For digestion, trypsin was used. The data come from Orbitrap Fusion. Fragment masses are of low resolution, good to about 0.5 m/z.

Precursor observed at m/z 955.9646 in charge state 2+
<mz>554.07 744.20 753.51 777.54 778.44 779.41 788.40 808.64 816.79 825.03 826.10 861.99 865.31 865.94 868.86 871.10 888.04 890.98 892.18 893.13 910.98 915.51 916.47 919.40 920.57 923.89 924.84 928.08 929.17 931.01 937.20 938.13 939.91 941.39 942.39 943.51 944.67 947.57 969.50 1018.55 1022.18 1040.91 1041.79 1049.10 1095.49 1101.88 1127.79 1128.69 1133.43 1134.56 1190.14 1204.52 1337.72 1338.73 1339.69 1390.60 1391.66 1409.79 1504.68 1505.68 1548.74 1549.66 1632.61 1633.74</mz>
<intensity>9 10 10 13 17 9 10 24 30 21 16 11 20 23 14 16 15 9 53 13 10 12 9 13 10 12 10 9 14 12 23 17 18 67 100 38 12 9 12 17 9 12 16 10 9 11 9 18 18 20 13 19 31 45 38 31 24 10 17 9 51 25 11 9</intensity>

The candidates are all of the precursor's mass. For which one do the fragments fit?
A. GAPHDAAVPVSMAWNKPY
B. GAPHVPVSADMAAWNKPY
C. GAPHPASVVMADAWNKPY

C, i.e. GAPHPASVVMADAWNKPY. How many b and y ions does each candidate match? 12 for A, 12 for B and 14 for C.

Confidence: 0.99
Identified fragments:
ion	m/z
y16^2	892.18
y14	1548.74
b14	1390.60
y14 13C	1549.66
b14 13C	1391.66
b13	1204.52
b12	1133.43
b11	1018.55
y6	778.44
b15	1504.68
b16	1632.61
y6 13C	779.41
b15 13C	1505.68
y9	1095.49
b16 13C	1633.74